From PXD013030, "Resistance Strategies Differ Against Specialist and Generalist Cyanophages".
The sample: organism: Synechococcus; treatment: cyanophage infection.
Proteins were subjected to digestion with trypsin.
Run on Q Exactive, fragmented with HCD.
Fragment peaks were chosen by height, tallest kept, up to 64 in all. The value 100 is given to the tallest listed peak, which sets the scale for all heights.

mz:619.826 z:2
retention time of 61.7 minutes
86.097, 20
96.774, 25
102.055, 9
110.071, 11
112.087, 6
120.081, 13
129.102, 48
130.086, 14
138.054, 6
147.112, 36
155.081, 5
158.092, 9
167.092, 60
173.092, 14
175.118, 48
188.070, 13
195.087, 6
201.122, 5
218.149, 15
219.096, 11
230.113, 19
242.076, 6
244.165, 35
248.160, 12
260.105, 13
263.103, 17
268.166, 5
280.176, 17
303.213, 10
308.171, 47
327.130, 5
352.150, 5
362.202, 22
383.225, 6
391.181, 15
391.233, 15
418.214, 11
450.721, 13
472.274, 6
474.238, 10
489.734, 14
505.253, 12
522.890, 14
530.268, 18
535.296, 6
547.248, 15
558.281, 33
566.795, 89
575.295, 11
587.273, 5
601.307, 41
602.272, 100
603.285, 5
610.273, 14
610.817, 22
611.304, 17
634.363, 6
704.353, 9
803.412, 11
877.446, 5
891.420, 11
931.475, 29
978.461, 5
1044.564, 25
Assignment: H[Carbamidomethyl]LQVVQDGSAK (55%); [Carbamidomethyl]-HLQVVQDGSAK (35%)
Observed mass: 1237.637 Da
What each peak is (first sequence):
Imm-L/I	86.097
Imm-H	110.071
y1-H2O	129.102
y1-NH3	130.086
y1	147.112
a1	167.092
y2-NH3	201.122
y2	218.149
y5-H2O++	230.113
a2	280.176
b2	308.171
y4	362.202
b3-H2O	418.214
b4	535.296
y6-H2O	587.273
p-H2O++	610.817
p-NH3++	611.304
b5	634.363
y7	704.353
y8	803.412
b7	877.446
y9	931.475
y10	1044.564